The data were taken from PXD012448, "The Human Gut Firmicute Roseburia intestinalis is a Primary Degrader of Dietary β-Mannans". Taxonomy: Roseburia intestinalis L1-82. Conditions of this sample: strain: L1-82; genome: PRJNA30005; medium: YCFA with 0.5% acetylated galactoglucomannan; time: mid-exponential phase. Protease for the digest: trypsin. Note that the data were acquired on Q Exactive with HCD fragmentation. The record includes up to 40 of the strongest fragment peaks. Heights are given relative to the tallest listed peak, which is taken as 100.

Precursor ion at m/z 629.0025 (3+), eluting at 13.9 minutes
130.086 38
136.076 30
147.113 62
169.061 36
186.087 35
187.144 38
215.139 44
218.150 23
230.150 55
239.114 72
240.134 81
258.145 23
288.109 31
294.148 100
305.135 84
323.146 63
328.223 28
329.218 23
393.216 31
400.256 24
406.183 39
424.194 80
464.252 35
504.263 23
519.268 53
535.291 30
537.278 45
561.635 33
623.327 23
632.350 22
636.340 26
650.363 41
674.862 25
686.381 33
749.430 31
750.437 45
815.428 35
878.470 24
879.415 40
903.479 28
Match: GQHTIIVEKENTAAVM[+15.9949]K
Assignment confidence: 99%
Theoretical neutral mass: 1883.9775 Da; Mass error: +4.3 ppm; Observed mass: 1883.986 Da; Residues the ladder does not order: G1-Q2, K9-N11
Identified fragments:
* 147.11 = y1
* 294.15 = y2
* 393.22 = y3
* 464.25 = y4
* 535.29 = y5
* 636.34 = y6
* 504.26 = y9++
* 674.86 = y12++
* 186.09 = b2
* 323.15 = b3
* 424.19 = b4
* 537.28 = b5
* 650.36 = b6
* 749.43 = b7
* 878.47 = b8
* 130.09 = y1-NH3
* 230.15 = y2-CH4SO
* 329.22 = y3-CH4SO
* 400.26 = y4-CH4SO
* 686.38 = y7-CH4SO
* 815.43 = y8-CH4SO
* 169.06 = b2-NH3
* 305.14 = b3-H2O
* 406.18 = b4-H2O
* 519.27 = b5-H2O
* 632.35 = b6-H2O
* 623.33 = parent-NH3+++
* 187.14 = TI-CO internal
* 215.14 = TI internal
* 239.11 = HT internal
* 240.13 = EK-H2O internal
* 258.15 = EK internal
* 328.22 = TII internal